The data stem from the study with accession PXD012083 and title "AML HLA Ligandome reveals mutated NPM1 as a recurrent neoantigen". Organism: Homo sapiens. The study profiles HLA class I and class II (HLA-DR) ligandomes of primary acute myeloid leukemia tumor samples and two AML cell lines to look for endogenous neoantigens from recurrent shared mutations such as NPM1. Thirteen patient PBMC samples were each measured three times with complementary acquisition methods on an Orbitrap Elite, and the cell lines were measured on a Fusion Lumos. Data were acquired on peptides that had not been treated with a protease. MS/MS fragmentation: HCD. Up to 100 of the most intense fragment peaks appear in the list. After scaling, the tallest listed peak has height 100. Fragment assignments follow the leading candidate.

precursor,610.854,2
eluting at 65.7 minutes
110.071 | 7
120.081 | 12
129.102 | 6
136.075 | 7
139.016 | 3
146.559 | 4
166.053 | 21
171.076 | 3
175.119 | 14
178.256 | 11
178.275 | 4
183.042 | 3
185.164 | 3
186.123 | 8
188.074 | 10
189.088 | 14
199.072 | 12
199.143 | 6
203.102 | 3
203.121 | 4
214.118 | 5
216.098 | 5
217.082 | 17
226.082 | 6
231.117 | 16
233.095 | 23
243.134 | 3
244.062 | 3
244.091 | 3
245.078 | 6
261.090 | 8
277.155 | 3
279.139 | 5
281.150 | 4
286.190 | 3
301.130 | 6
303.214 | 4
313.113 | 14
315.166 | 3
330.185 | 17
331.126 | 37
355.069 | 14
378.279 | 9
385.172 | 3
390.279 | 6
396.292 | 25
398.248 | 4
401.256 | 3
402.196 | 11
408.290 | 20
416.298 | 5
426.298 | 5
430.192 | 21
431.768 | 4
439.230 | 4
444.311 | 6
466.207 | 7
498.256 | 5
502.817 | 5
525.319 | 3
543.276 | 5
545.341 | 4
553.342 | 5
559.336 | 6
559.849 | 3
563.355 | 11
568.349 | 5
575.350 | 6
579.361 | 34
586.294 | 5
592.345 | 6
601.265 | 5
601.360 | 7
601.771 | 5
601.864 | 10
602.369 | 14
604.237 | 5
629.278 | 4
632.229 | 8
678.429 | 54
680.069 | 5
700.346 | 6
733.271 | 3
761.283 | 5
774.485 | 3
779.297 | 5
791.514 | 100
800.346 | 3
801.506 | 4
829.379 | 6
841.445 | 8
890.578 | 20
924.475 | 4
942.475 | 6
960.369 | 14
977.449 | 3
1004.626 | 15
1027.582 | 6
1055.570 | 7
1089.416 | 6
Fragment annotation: 136.075 = immonium Y, 175.119 = y1, 186.123 = internal NV-28, 189.088 = a2, 199.072 = b2-18, 214.118 = internal NV, 216.098 = internal TN, 217.082 = b2, 277.155 = internal YI, 286.190 = y2-17, 303.214 = y2, 313.113 = b3-18, 315.166 = internal TNV, 331.126 = b3, 402.196 = a4, 416.298 = y3, 430.192 = b4, 502.817 = y8^2+, 543.276 = b5, 553.342 = y9^2+, 579.361 = y4, 678.429 = y5, 774.485 = y6-17, 791.514 = y6, 890.578 = y7, 1004.626 = y8
Proposed sequence: DTNVLVYIKR (confidence 0.99)
Formula: C55H93N15O16; Calculated mass: 1219.6925 Da; Explained intensity: 45%; Bonds covered: 9 of 9; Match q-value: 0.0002; Stretches of unproven order: none